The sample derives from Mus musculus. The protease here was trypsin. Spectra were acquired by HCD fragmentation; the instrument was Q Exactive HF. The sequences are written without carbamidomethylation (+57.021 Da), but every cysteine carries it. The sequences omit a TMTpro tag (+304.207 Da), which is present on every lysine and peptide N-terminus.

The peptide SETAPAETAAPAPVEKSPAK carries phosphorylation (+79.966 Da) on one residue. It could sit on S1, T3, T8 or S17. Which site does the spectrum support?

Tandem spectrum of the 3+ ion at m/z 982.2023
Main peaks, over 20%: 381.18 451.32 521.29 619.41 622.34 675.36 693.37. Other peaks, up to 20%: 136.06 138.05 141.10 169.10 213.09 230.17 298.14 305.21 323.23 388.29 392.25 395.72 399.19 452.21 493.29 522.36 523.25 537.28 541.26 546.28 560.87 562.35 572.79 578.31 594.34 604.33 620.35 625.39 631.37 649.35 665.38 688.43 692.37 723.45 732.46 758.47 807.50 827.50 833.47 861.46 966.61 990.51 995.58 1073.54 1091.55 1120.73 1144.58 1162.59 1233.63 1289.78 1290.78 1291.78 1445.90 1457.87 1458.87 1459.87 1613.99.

The site is S17, that is, SETAPAETAAPAPVEKS[Phospho]PAK. Putting the modification on S17 matches b8+ at 1091.55, b9+ at 1162.59 and b10+ at 1233.63; putting it on T8 does not. Checked against b3+ at 622.34, b4+ at 693.37 and b10+ at 1233.63: S17 fits, no fit for T3. The site that agrees with b2+ at 521.29, b3+ at 622.34 and b4+ at 693.37 is S17 and not S1.

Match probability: 0.99
Annotation:
141.10,internal-AP-CO
169.10,internal-AP
298.14,internal-PAE
305.21,cleaved tag
392.25,b1+
399.19,internal-ETAP
451.32,y1+
493.29,a2+
521.29,b2+
522.36,y2+
541.26,internal-PAETAA
560.87,y5-H3PO4++
562.35,internal-EK
594.34,a3+
604.33,b3-H2O+
619.41,y3+
622.34,b3+
625.39,y6-H3PO4++
665.38,y6-H2O++
675.36,b4-H2O+
688.43,y4-H3PO4+
693.37,b4+
723.45,y8-H3PO4++
758.47,internal-PVEK
807.50,y10-H3PO4++
833.47,a6+
861.46,b6+
990.51,b7+
1073.54,b8-H2O+
1091.55,b8+
1120.73,y5-H3PO4+
1144.58,b9-H2O+
1162.59,b9+
1233.63,b10+
1445.90,y8-H3PO4+
1613.99,y10-H3PO4+